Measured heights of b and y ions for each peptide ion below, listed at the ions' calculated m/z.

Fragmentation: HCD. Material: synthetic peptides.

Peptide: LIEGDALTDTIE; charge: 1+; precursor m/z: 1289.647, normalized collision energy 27
{528.266, 210} [b5]
{578.267, 110} [y5]
{599.304, 999} [b6]
{691.351, 80} [y6]
{712.388, 679} [b7]
{813.435, 400} [b8]
{928.462, 470} [b9]
{1029.510, 599} [b10]
{1142.594, 200} [b11]

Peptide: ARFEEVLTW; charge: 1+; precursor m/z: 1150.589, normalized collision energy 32
{228.146, 237} [b2]
{375.214, 158} [b3]
{504.257, 631} [b4]
{633.299, 999} [b5]
{732.367, 329} [b6]
{845.452, 486} [b7]
{946.499, 565} [b8]

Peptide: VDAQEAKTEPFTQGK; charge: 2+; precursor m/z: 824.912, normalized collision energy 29
{147.113, 105} [y1]
{204.134, 511} [y2]
{215.103, 360} [b2]
{286.140, 209} [b3]
{332.193, 244} [y3]
{414.198, 163} [b4]
{433.241, 360} [y4]
{535.262, 23} [b10^2+]
{543.241, 186} [b5]
{553.796, 23} [y10^2+]
{580.309, 58} [y5]
{614.278, 139} [b6]
{618.317, 58} [y11^2+]
{677.362, 999} [y6]
{682.346, 105} [y12^2+]
{717.865, 651} [y13^2+]
{742.373, 46} [b7]
{751.860, 12} [b14^2+]
{775.378, 244} [y14^2+]
{806.404, 186} [y7]
{843.421, 116} [b8]
{907.452, 476} [y8]
{972.463, 279} [b9]
{1035.547, 372} [y9]
{1069.516, 23} [b10]
{1106.584, 418} [y10]
{1216.584, 58} [b11]
{1235.627, 267} [y11]
{1317.632, 46} [b12]
{1363.685, 35} [y12]
{1434.722, 23} [y13]
{1445.691, 35} [b13]
{1549.749, 12} [y14]

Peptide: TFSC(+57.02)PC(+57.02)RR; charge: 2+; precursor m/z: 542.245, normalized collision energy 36
{175.119, 999} [y1]
{249.123, 895} [b2]
{294.655, 250} [y4^2+]
{336.155, 125} [b3]
{374.671, 229} [y5^2+]
{418.187, 458} [y6^2+]
{491.721, 458} [y7^2+]
{588.303, 125} [y4]
{835.366, 83} [y6]
{909.371, 125} [b7]

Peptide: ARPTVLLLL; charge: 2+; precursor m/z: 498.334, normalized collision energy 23
{132.102, 100} [y1]
{228.146, 10} [b2]
{245.186, 280} [y2]
{319.703, 70} [b6^2+]
{358.270, 20} [y3]
{376.245, 400} [b7^2+]
{432.787, 330} [b8^2+]
{525.314, 40} [b5]
{638.398, 310} [b6]
{751.482, 999} [b7]
{864.567, 210} [b8]

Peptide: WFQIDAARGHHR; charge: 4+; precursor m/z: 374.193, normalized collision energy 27
{156.593, 50} [y2^2+]
{175.119, 230} [y1]
{225.122, 20} [y3^2+]
{268.816, 120} [y7^3+]
{307.158, 60} [y8^3+]
{312.178, 70} [y2]
{331.683, 30} [y5^2+]
{334.155, 80} [b2]
{367.202, 150} [y6^2+]
{402.720, 729} [y7^2+]
{449.237, 20} [y3]
{460.234, 999} [y8^2+]
{462.214, 30} [b3]
{506.258, 50} [y4]
{516.776, 569} [y9^2+]
{580.805, 210} [y10^2+]
{832.399, 10} [b7]

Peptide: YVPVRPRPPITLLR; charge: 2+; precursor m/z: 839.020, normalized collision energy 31
{175.119, 500} [y1]
{263.139, 70} [b2]
{288.203, 40} [y2]
{401.287, 50} [y3]
{502.335, 40} [y4]
{531.843, 50} [y9^2+]
{615.361, 220} [b5]
{695.422, 60} [b12^2+]
{707.954, 200} [y12^2+]
{751.964, 190} [b13^2+]
{809.524, 999} [y7]
{868.515, 150} [b7]
{1062.678, 210} [y9]
{1502.921, 100} [b13]

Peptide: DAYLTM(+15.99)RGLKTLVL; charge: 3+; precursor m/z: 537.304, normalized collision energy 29
{132.102, 679} [y1]
{187.071, 789} [b2]
{231.170, 220} [y2]
{344.254, 20} [y3]
{350.135, 509} [b3]
{463.219, 60} [b4]
{523.823, 80} [y9^2+]
{564.266, 20} [b5]
{573.397, 30} [y5]
{574.347, 839} [y10^2+]
{630.889, 999} [y11^2+]
{633.829, 90} [b11^2+]
{690.371, 100} [b12^2+]
{712.421, 909} [y12^2+]
{739.905, 30} [b13^2+]
{747.939, 20} [y13^2+]
{1037.508, 90} [b9]

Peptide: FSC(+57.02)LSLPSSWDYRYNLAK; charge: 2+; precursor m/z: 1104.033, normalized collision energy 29
{147.113, 30} [y1]
{218.150, 40} [y2]
{395.138, 140} [b3]
{508.222, 60} [b4]
{595.254, 90} [b5]
{608.340, 30} [y5]
{708.339, 60} [b6]
{750.367, 140} [y12^2+]
{806.910, 50} [y13^2+]
{850.426, 70} [y14^2+]
{906.968, 40} [y15^2+]
{927.505, 170} [y7]
{986.983, 80} [y16^2+]
{1030.980, 70} [b17^2+]
{1042.532, 30} [y8]
{1228.611, 60} [y9]
{1315.643, 50} [y10]
{1402.675, 40} [y11]
{1499.728, 999} [y12]
{1612.812, 110} [y13]
{1699.844, 130} [y14]

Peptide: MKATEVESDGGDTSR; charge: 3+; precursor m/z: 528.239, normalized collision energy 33
{175.119, 70} [y1]
{260.143, 80} [b2]
{262.151, 100} [y2]
{268.127, 10} [y5^2+]
{281.139, 20} [b5^2+]
{296.638, 20} [y6^2+]
{330.673, 30} [b6^2+]
{331.180, 50} [b3]
{354.151, 30} [y7^2+]
{363.199, 420} [y3]
{395.194, 30} [b7^2+]
{397.667, 10} [y8^2+]
{432.228, 30} [b4]
{478.226, 240} [y4]
{535.247, 330} [y5]
{561.270, 250} [b5]
{592.269, 999} [y6]
{660.339, 270} [b6]
{707.295, 400} [y7]
{726.334, 20} [y14^2+]
{789.381, 100} [b7]
{794.328, 569} [y8]
{876.413, 20} [b8]
{923.370, 110} [y9]
{991.440, 10} [b9]
{1022.439, 10} [y10]

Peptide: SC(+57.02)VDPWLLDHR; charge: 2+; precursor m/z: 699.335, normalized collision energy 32
{175.119, 180} [y1]
{248.070, 649} [b2]
{312.178, 649} [y2]
{347.138, 80} [b3]
{420.230, 20} [y6^2+]
{427.205, 80} [y3]
{462.165, 90} [b4]
{468.756, 200} [y7^2+]
{526.270, 50} [y8^2+]
{540.289, 150} [y4]
{559.218, 10} [b5]
{653.373, 180} [y5]
{655.819, 20} [y10^2+]
{745.297, 20} [b6]
{839.452, 120} [y6]
{858.381, 30} [b7]
{936.505, 999} [y7]
{1051.532, 300} [y8]
{1150.600, 110} [y9]